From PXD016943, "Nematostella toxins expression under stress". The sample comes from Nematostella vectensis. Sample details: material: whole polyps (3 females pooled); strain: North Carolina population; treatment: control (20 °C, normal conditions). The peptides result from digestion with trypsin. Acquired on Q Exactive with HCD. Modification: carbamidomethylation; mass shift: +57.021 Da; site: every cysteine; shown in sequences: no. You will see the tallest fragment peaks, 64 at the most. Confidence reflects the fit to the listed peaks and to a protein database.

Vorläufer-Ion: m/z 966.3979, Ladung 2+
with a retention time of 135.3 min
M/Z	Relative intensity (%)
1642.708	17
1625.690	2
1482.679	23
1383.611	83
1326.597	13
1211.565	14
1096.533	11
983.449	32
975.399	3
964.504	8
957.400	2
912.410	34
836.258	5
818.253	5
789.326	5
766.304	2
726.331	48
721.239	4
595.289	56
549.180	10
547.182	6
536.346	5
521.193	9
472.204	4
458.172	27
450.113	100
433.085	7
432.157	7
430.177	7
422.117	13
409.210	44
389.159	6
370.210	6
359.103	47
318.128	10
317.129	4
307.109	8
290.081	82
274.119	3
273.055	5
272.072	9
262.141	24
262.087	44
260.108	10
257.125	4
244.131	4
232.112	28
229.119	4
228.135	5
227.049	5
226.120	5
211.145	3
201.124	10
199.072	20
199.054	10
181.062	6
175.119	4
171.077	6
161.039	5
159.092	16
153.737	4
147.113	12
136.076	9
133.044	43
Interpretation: CECVGDDIAWMWFDK
Confidence: almost certain
Chemical formula: C85H118N20O26S3 | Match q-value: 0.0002 | Residues whose order the peaks leave open: C1-E2
Assignments: y1 (147.113), y2 (262.141), y3 (409.210), y4 (595.289), y5 (726.331), y6 (912.410), y7 (983.449), y8 (1096.533), y9 (1211.565), y10 (1326.597), y11 (1383.611), y12 (1482.679), y13 (1642.708), b2 (290.081), b3 (450.113), b4 (549.180), b7 (836.258), y2-18 (244.131), y13-17 (1625.690), b2-18 (272.072), b7-18 (818.253), a1 (133.044), a2 (262.087), a3 (422.117), int. DI-28 (201.124), int. DI (229.119), int. CV-28 (232.112), int. CV (260.108), int. CVG (317.129), int. WM (318.128), int. CVGD (432.157), immonium W (159.092)